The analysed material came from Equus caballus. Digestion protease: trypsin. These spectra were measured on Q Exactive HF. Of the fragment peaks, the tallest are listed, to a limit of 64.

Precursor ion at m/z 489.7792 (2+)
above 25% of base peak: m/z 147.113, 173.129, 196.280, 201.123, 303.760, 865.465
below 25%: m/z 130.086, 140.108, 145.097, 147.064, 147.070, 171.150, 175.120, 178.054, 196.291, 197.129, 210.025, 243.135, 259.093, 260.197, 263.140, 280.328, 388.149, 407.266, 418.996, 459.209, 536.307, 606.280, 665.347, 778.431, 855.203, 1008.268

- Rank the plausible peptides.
  LSLEEFIK
Posterior probability: 0.99

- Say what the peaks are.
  {"y1-NH3+": 130.086, "y1+": 147.113, "a2+": 173.129, "b2+": 201.123, "LE internal": 243.135, "EE internal": 259.093, "y2+": 260.197, "y3+": 407.266, "SLEE internal": 459.209, "y4+": 536.307, "y5+": 665.347, "y6+": 778.431, "y7+": 865.465}